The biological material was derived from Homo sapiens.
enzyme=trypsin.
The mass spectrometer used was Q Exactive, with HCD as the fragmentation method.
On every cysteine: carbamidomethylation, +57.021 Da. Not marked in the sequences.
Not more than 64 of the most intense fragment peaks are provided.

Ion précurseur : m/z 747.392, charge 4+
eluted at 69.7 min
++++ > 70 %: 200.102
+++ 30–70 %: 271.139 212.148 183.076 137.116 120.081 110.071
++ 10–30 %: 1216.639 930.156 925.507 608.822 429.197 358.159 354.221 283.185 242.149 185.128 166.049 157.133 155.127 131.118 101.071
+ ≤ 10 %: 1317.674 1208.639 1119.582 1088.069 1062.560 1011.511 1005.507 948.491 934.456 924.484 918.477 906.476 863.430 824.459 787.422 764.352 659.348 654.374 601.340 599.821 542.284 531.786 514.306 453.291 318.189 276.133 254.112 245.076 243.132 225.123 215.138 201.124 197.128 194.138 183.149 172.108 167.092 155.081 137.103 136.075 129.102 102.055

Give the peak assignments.
155.127,y1 +K(+8)
212.148,y2 +G
283.185,y3 +A
354.221,y4 +A
453.291,y5 +V
824.459,y8 +EEL
925.507,y9 +T
1062.560,y10 +H
531.786,y10++
1119.582,y11 +G
1216.639,y12 +P
608.822,y12++
1317.674,y13 +T
659.348,y13++
1088.069,y20++
200.102,b2 +AQ
271.139,b3 +A
137.116,y1-H2O
194.138,y2-H2O
599.821,y12-H2O++
183.076,b2-NH3
254.112,b3-NH3
172.108,a2
155.081,internal PG
157.133,internal AL-CO
185.128,internal AL
215.138,internal LE-CO
225.123,internal LE-H2O
242.149,internal LAG
243.132,internal LE
245.076,internal ED
276.133,internal FQ
358.159,internal LED
429.197,internal ALED
101.071,Q immonium
102.055,E immonium
110.071,H immonium
120.081,F immonium

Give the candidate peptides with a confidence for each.
- AQALEDLAGFK(+8)ELFQTPGHTEELVAAGK(+8) | firm